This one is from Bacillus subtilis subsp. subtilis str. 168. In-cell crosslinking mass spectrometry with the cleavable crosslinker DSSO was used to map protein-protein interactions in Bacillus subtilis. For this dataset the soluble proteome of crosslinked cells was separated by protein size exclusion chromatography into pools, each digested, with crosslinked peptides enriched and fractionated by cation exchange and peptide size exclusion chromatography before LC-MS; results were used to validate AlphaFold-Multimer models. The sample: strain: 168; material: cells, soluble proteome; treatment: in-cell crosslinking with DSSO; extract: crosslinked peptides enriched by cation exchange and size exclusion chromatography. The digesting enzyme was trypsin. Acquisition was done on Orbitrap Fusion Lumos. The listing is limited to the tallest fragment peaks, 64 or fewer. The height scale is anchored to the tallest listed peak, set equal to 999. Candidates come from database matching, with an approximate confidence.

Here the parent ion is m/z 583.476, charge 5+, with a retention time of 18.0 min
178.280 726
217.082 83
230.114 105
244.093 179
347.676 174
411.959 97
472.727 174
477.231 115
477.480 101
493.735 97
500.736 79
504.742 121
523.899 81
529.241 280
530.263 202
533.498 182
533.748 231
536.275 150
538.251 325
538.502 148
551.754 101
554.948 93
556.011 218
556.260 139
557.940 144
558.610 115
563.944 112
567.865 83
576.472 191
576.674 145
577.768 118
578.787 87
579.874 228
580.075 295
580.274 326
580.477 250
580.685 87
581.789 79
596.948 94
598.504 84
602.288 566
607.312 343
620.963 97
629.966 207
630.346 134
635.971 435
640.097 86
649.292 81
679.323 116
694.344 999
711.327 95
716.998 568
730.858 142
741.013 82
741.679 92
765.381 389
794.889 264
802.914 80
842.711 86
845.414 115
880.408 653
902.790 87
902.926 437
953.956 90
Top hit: TAIHKQEDTHLADQTDTQDASAM[+15.9949]IEK
Confidence: 0.90
Other candidates: none
Modifications: oxidation on M23; Theoretical neutral mass: 2912.3458 Da; Intensity explained: 56%; Bond coverage: 10 of 25; Protein match: Uncharacterized protein YrvD (yrvD, O32045); Location: 80-105; Taxon: Bacillus subtilis; Neutral mass: 2912.344 Da
Identified fragments:
- 694.344: y6
- 880.408: y8
- 716.998: b19+++
- 602.288: b16+++
- 902.926: b16++
- 635.971: b17+++
- 765.381: y7
- 607.312: y5
- 580.274: prec-NH3^5 13C
- 580.075: prec-NH3^5
- 794.889: b14++
- 580.477: prec-NH3^5 13C2
- 579.874: prec-H2O^5
- 530.263: b14+++
- 244.093: int(DQ)
- 347.676: y6++
- 536.275: y4
- 730.858: b13++
- 630.346: y6-CH4SO
- 504.742: y9++
- 845.414: b15++
- 563.944: b15+++
- 230.114: int(QT)
- 217.082: int(DT)